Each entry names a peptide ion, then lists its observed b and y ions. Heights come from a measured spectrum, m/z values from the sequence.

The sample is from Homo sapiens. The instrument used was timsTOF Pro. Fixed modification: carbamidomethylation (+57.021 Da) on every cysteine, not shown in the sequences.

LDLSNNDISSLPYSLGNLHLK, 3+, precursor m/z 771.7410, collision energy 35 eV
341.206	67	y6^2+
342.202	36	b3
397.256	69	y3
397.748	40	y7^2+
441.264	44	y8^2+
510.340	49	y4
543.277	15	b5
571.322	100	y10^2+
627.864	54	y11^2+
657.320	32	b6
681.404	96	y6
714.896	50	y13^2+
772.347	34	b7
794.488	50	y7
881.520	51	y8
885.431	16	b8
942.994	36	y17^2+
972.463	7	b9
986.510	31	y18^2+
1043.052	55	y19^2+
1044.584	8	y9
1059.495	28	b10
1100.566	32	y20^2+
1141.636	72	y10
1172.579	46	b11
1428.785	22	y13

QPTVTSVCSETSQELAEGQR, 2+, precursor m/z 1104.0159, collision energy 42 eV
489.242	100	y4
560.279	63	y5
614.314	53	b6
673.363	63	y6
960.445	80	b9
1118.544	48	y10
1247.586	69	y11
1277.568	63	b12
1334.618	49	y12
1494.649	43	y13
1534.669	28	b14
1593.717	13	y14
1680.749	16	y15

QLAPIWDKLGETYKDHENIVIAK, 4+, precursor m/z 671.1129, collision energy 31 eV
313.187	76	b3
331.234	44	y3
410.240	32	b4
430.302	56	y4
462.269	100	y8^2+
519.783	92	y9^2+
583.830	71	y10^2+
657.429	34	y6
665.362	48	y11^2+
709.403	23	b6
715.886	34	y12^2+
758.396	76	b13^2+
780.407	50	y13^2+
786.472	39	y7
808.918	49	y14^2+
865.460	43	y15^2+
923.531	28	y8
929.507	87	y16^2+
987.021	59	y17^2+
1038.558	47	y9
1080.060	43	y18^2+
1136.602	57	y19^2+
1166.653	22	y10

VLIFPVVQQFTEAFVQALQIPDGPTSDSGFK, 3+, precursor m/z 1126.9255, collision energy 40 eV
326.244	32	b3
438.235	85	y4
473.312	93	b4
553.262	47	y5
570.365	25	b5
610.793	55	y12^2+
669.433	77	b6
895.416	100	y9
1024.619	30	b9
1107.495	66	y11
1171.687	29	b10
1220.579	29	y12
1583.808	16	y29^2+

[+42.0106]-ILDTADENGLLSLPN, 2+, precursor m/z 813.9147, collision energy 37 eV
485.261	68	b4
556.298	81	b5
656.398	100	y6
956.505	72	y9
1071.532	100	y10

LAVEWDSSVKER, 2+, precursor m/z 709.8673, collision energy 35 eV
284.197	100	b3
599.319	79	b5
801.378	35	b7
820.416	17	y7
987.478	44	b9
1006.495	55	y8
1135.538	43	y9
1234.606	44	y10
1305.643	41	y11

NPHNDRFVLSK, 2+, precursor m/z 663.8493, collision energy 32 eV
347.229	78	y3
749.467	53	y6
864.494	100	y7
978.537	91	y8
980.470	85	b8
1093.554	87	b9
1115.596	18	y9